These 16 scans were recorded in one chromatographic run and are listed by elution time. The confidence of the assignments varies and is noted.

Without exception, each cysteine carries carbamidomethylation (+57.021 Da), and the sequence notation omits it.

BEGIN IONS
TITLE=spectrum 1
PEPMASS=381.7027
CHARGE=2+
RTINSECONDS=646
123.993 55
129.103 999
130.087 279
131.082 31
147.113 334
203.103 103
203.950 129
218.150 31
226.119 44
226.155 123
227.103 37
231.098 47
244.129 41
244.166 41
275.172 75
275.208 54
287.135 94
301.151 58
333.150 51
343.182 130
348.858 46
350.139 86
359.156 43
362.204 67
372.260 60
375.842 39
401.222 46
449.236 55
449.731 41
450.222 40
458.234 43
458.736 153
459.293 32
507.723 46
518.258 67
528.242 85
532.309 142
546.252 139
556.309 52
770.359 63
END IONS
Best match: TEGAEKK
Chance of being right: 0.60
Measured neutral mass: 761.391 Da
Ions assigned: 129.103 is y1-H2O; 147.113 is y1; 130.087 is y1-NH3; 532.309 is y5; 203.103 is a2; 275.208 is y2; 231.098 is b2; 359.156 is b4

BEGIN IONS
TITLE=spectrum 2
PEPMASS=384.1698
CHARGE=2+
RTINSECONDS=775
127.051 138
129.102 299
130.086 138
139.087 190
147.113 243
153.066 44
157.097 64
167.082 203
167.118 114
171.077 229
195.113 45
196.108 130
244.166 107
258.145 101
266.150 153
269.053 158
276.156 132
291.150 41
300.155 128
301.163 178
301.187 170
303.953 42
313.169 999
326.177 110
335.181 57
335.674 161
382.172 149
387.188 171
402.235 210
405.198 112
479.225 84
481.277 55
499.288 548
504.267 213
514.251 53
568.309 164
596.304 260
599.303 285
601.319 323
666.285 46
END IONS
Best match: TS[+79.9663]PTGPK
Chance of being right: 0.95
Monoisotopic mass: 766.3262 Da; Protein match: Microtubule-associated protein RP/EB family member 3 (MAPRE3, Q9UPY8); Organism: Homo sapiens; Measured neutral mass: 766.325 Da
Ions assigned: 499.288 is y5; 129.102 is y1-H2O; 147.113 is y1; 171.077 is b2-H3PO4; 402.235 is y4; 301.187 is y3; 568.309 is y6-H3PO4; 269.053 is b2; 130.086 is y1-NH3; 244.166 is y2; 335.181 is parent-H3PO4++; 481.277 is y5-H2O; 666.285 is y6

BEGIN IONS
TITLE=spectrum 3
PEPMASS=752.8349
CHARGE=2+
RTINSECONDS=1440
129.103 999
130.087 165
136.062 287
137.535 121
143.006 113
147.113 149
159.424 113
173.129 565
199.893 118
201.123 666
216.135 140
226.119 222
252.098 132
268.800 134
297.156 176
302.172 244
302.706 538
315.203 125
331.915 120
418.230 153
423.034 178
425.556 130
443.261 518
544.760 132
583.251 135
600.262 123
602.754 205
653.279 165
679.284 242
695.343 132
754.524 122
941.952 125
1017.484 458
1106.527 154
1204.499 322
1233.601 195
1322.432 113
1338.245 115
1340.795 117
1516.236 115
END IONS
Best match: unidentified
Measured neutral mass: 1503.655 Da

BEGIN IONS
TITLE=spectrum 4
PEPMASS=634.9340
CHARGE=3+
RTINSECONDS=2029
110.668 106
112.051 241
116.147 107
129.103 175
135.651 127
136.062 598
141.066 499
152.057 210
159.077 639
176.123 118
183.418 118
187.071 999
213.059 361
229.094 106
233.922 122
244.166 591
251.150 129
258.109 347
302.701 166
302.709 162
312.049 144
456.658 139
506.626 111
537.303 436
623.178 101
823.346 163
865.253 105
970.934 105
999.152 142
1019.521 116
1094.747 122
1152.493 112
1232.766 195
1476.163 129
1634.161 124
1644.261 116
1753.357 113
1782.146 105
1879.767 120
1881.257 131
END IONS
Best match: no reliable match
Measured neutral mass: 1901.780 Da

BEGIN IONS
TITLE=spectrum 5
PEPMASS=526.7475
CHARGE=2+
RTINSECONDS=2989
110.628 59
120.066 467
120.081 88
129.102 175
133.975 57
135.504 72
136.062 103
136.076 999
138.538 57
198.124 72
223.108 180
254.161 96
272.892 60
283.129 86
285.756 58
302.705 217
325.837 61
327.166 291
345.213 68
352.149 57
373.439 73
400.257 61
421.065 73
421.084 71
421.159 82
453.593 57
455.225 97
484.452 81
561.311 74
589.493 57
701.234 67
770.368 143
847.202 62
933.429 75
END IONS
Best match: not identified
Measured neutral mass: 1051.480 Da

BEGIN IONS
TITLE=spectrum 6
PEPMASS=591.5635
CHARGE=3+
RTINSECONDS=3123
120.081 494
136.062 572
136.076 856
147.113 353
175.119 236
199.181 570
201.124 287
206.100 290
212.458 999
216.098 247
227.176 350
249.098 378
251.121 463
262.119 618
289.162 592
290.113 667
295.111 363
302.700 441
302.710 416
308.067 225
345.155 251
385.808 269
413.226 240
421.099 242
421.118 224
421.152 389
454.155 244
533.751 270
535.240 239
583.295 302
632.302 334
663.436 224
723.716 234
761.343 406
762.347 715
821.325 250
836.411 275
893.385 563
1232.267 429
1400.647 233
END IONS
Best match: no confident match
Measured neutral mass: 1771.669 Da

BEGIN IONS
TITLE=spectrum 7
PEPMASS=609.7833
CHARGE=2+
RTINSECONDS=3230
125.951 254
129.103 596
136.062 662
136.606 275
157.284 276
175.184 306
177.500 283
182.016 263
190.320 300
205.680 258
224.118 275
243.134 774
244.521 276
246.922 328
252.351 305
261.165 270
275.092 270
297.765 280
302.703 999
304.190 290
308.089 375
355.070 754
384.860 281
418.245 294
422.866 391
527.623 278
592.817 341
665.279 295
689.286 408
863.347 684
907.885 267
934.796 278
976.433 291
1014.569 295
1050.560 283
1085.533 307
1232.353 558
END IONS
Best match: IEISSPCCPR
Chance of being right: 0.80
Measured neutral mass: 1217.552 Da
Ions assigned: 243.134 is b2; 863.347 is y7; 689.286 is y5; 976.433 is y8

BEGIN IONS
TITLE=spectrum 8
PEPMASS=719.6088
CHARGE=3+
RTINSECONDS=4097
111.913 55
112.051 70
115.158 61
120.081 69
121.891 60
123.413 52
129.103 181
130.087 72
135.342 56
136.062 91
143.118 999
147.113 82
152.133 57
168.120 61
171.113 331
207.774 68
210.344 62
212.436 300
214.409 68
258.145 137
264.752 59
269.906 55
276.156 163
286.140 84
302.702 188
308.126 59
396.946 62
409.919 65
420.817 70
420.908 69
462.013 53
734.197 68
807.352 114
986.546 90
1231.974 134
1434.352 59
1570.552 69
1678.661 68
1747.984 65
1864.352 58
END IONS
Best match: unassigned
Measured neutral mass: 2155.805 Da

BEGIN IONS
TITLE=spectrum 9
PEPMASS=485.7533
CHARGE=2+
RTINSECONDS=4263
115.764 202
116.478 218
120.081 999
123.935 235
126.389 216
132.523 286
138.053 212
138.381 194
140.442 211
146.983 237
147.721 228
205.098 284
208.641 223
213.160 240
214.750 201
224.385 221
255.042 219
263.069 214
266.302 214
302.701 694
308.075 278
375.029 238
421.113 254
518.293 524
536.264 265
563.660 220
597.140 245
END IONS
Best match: FGTFGGLGSK
Chance of being right: 0.60
Measured neutral mass: 969.492 Da
Ions assigned: 120.081 is immonium F; 518.293 is y6; 205.098 is b2

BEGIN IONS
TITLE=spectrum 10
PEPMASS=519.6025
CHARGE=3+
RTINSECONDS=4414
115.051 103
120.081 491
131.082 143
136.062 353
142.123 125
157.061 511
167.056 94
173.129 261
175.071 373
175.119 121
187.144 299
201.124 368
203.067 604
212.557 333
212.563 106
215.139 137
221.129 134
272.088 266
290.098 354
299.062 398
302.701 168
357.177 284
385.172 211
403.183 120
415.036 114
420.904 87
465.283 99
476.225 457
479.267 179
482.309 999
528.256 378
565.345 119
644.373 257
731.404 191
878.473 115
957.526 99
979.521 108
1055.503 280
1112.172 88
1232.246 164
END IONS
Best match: LTFDTTFSPNTGKK
Chance of being right: 0.90
Monoisotopic mass: 1555.7882 Da; Protein match: Non-selective voltage-gated ion channel VDAC2 (VDAC2, P45880); Organism: Homo sapiens; Measured neutral mass: 1555.786 Da
Ions assigned: 120.081 is immonium F; 187.144 is a2; 644.373 is y6; 731.404 is y7; 215.139 is b2; 878.473 is y8; 979.521 is y9

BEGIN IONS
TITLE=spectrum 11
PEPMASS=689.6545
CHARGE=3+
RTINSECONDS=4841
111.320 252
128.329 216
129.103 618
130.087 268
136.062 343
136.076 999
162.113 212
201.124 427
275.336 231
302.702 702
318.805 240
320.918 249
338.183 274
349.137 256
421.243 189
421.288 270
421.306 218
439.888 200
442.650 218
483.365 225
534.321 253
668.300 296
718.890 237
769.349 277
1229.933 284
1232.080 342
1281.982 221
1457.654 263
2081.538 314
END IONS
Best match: KFVEVMSEYNATQSDYR
Chance of being right: 0.60
Measured neutral mass: 2065.942 Da
Ions assigned: 136.076 is immonium Y; 668.300 is y5; 769.349 is y6; 338.183 is y2

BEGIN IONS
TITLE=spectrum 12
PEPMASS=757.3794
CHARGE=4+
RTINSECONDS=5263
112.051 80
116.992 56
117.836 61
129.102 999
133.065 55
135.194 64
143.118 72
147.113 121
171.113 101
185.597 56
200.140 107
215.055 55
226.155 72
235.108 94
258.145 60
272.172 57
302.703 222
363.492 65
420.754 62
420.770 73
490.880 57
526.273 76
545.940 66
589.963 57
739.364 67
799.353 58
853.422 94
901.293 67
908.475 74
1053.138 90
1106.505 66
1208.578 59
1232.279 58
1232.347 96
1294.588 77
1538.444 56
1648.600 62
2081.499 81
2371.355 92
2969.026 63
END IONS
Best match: ESKPPKPADEEIGIIQTSTEHTFSEQK
Chance of being right: 0.60
Measured neutral mass: 3025.488 Da
Ions assigned: 129.102 is y1-H2O; 147.113 is y1; 853.422 is y15++; 1294.588 is y11; 908.475 is b17-H2O++; 739.364 is y6; 1106.505 is y9; 258.145 is y2-NH3; 1208.578 is b11

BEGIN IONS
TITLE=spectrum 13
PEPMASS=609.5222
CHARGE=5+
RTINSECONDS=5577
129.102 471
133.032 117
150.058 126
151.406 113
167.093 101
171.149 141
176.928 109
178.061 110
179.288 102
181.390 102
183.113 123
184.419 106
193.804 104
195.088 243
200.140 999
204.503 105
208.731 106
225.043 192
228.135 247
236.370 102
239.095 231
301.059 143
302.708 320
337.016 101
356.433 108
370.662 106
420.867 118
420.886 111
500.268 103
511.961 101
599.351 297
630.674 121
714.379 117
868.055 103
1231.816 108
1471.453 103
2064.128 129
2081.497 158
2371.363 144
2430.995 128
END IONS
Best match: unknown
Measured neutral mass: 3042.575 Da

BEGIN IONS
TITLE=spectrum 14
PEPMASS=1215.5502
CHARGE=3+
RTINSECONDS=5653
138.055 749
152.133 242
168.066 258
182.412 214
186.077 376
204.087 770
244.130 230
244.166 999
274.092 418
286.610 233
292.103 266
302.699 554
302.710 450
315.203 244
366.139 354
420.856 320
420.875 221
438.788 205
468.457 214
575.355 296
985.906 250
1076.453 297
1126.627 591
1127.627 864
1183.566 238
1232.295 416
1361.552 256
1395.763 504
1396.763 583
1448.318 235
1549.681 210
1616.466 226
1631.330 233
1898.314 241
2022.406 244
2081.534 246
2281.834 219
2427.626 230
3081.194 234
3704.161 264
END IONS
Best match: VEDATEREEEGDEGGQTHLS[+79.9663]PTAPAPSAQLFAPK
Chance of being right: 0.50
Other candidates: VEDAT[+79.9663]EREEEGDEGGQTHLSPTAPAPSAQLFAPK [0.05]
The fragments leave the site open.
Measured neutral mass: 3643.629 Da
Ions assigned, assuming the first: 244.166 is y2; 1126.627 is y11; 1396.763 is y14 iso1; 1395.763 is y14; 1076.453 is b20-H3PO4++; 575.355 is y5; 315.203 is y3

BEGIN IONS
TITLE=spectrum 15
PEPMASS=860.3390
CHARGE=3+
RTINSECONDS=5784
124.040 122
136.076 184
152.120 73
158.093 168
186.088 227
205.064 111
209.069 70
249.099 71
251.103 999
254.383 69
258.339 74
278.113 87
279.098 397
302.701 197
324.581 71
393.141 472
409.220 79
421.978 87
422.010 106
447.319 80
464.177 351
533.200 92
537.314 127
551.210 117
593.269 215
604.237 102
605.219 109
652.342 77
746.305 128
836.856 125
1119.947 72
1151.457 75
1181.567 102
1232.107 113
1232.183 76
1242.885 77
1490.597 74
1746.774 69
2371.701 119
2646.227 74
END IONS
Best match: DYNASASTIS[+79.9663]PPSS[+79.9663]MEEDKFSR
Chance of being right: 0.35
Other candidates: DYNASASTIS[+79.9663]PPS[+79.9663]SMEEDKFSR [0.25]; DYNASASTISPPS[+79.9663]S[+79.9663]MEEDKFSR [0.10]; DYNASAS[+79.9663]TIS[+79.9663]PPSSMEEDKFSR [0.05]
The fragments leave the site open.
Measured neutral mass: 2577.995 Da
Ions assigned, assuming the first: 251.103 is a2; 393.141 is b3; 279.098 is b2; 464.177 is b4; 186.088 is int NA; 136.076 is immonium Y; 158.093 is y1-NH3; 537.314 is y4; 551.210 is b5; 605.219 is b6-NH3; 604.237 is b6-H2O; 533.200 is b5-H2O; 278.113 is int YN; 409.220 is y3; 652.342 is y5

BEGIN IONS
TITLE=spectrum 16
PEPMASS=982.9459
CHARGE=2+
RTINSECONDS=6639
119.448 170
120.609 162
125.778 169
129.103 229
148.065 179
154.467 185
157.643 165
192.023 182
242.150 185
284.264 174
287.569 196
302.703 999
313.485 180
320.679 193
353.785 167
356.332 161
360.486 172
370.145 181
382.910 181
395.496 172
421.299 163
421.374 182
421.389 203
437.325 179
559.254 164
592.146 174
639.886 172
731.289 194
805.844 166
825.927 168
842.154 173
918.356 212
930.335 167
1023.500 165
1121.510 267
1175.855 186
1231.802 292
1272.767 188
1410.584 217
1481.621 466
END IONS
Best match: QLELACETQEEVDSWK
Chance of being right: 0.75
Measured neutral mass: 1963.877 Da
Ions assigned: 1481.621 is y12; 1121.510 is y9; 129.103 is y1-H2O; 1410.584 is y11; 242.150 is b2

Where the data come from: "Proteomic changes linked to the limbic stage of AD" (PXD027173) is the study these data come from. Organism of origin: Homo sapiens. Postmortem brain regions affected in the limbic stage of Alzheimer's disease (Braak III-IV) were compared with control brains by global proteomics, acetylation stoichiometry and phosphoproteomics. The regions are total hippocampus, CA1, entorhinal cortex and perirhinal cortex. Only 7 runs are deposited here, all from Alzheimer's disease tissue, mostly phosphoproteome runs. Recorded for this sample: material: brain tissue, CA1 field of hippocampus; clinical group: Alzheimer's disease (Braak stage III-IV); extract: Fe(III)-IMAC phosphopeptide enrichment. Proteins were proteolysed with trypsin. The mass spectrometer used was Q Exactive HF, with HCD as the fragmentation method.